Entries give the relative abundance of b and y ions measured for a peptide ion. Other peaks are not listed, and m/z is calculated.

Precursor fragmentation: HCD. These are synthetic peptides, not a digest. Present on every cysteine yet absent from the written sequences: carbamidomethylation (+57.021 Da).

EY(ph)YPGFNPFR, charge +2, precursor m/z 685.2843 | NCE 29
175.119|30 (y1)
322.187|10 (y2)
373.080|230 (b2)
417.716|290 (y7^2)
419.240|200 (y3)
499.248|100 (y8^2)
533.283|140 (y4)
536.143|90 (b3)
680.352|70 (y5)
737.373|170 (y6)
834.426|1000 (y7)
997.489|150 (y8)
1240.519|10 (y9)

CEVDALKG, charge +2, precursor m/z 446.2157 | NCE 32
204.134|1000 (y2)
290.081|750 (b2)
317.218|210 (y3)
388.255|380 (y4)
389.149|230 (b3)
503.282|650 (y5)
504.176|100 (b4)
575.213|110 (b5)
602.351|520 (y6)
731.393|180 (y7)

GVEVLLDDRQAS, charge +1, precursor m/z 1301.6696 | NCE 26
385.208|20 (b4)
461.247|770 (y4)
498.292|50 (b5)
576.274|1000 (y5)
611.376|40 (b6)
691.301|60 (y6)
804.385|50 (y7)
917.469|30 (y8)
997.531|150 (b9)
1016.537|220 (y9)
1125.590|40 (b10)
1196.627|200 (b11)

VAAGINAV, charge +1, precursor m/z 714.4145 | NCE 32
171.113|30 (b2)
189.123|40 (y2)
242.150|60 (b3)
299.171|1000 (b4)
303.166|170 (y3)
412.255|160 (b5)
416.250|30 (y4)
526.298|130 (b6)
597.336|220 (b7)

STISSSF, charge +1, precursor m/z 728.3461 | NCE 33
166.086|773 (y1)
189.087|1000 (b2)
253.118|909 (y2)
340.150|773 (y3)
389.203|455 (b4)
476.235|545 (b5)
540.266|114 (y5)

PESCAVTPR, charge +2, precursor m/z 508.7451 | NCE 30
175.119|90 (y1)
227.103|380 (b2)
272.172|80 (y2)
314.135|120 (b3)
373.219|140 (y3)
472.288|120 (y4)
474.165|30 (b4)
543.325|210 (y5)
545.202|40 (b5)
644.271|30 (b6)
703.356|180 (y6)
790.388|1000 (y7)
919.430|420 (y8)

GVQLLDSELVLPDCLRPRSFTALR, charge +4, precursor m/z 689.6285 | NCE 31
157.097|200 (b2)
175.119|125 (y1)
285.156|650 (b3)
398.240|175 (b4)
459.591|88 (y11^3)
474.275|25 (y8^2)
511.324|38 (b5)
530.284|137 (y13^3)
567.979|137 (y14^3)
601.002|175 (y15^3)
638.696|275 (y16^3)
681.710|112 (y17^3)
688.883|200 (y11^2)
694.388|38 (y6)
710.721|575 (y18^3)
746.396|25 (y12^2)
749.063|1000 (y19^3)
786.758|962 (y20^3)
794.922|375 (y13^2)
823.437|25 (b22^3)
824.453|812 (y21^3)
851.464|213 (y14^2)
861.132|38 (b23^3)
867.139|162 (y22^3)
900.999|137 (y15^2)
957.541|88 (y16^2)
1065.578|38 (y18^2)
1123.092|38 (y19^2)